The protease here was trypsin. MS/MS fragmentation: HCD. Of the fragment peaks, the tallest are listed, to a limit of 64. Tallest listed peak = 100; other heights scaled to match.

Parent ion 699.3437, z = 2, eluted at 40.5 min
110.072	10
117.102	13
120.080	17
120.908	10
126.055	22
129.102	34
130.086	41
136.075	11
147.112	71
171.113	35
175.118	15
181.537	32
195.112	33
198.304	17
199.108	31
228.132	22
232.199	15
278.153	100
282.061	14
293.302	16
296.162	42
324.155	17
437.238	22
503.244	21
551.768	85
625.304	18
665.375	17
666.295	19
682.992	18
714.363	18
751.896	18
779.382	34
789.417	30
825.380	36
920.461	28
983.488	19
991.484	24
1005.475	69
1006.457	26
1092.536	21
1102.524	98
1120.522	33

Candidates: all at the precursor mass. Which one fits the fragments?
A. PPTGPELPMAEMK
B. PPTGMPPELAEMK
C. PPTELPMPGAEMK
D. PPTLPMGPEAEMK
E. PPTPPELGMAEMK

E, which is PPTPPELGMAEMK.

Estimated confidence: 99%
Peaks accounted for:
147.112: y1
278.153: y2
666.295: y6
779.382: y7
1005.475: y9
503.244: y9(2+)
1102.524: y10
551.768: y10(2+)
195.112: b2
296.162: b3
789.417: b8
920.461: b9
991.484: b10
1120.522: b11
129.102: y1-18
130.086: y1-17
1092.536: a11
171.113: internal LG
199.108: internal PT
324.155: internal PPE
437.238: internal PPEL
625.304: internal PPELGM